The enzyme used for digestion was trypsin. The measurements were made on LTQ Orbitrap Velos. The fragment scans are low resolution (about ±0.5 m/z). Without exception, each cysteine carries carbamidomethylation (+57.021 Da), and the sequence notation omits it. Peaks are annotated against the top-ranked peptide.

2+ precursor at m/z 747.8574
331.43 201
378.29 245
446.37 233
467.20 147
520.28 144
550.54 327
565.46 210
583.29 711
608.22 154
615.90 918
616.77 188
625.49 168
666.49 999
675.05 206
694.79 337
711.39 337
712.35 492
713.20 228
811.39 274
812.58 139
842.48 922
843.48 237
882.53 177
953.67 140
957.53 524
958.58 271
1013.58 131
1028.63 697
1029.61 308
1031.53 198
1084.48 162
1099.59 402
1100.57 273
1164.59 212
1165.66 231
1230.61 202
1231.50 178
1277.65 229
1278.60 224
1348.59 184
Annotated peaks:
- y3 +IAK, 331.43
- y4 +D, 446.37
- y5 +H, 583.29
- y6 +K, 711.39
- y7 +M, 842.48
- y8 +D, 957.53
- y9 +A, 1028.63
- y10 +A, 1099.59
- y10 2+, 550.54
- y11 +M, 1230.61
- y11 2+, 615.90
- y12 2+ +T, 666.49
- b4, 467.20
- b10, 1164.59
- b11 +I, 1277.65
- b12 +A, 1348.59
- b12 2+, 675.05
- y5-H2O, 565.46
- b3-H2O, 378.29
- b5-H2O, 520.28
- b9-H2O, 1031.53
- y7 isotope, 843.48
- y8 isotope, 958.58
- y9 isotope, 1029.61
- y10 isotope, 1100.57
- y11 isotope, 1231.50
- b11 isotope, 1278.60
First choice: YTMAADMKHDIAK [99%]
PTMs: none | Molecular formula: C64H103N17O20S2 | Precursor error: -0.3 ppm | Explained intensity: 78% | Backbone bonds with an ion: 12 of 12 | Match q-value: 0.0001 | Measured neutral mass: 1493.700 Da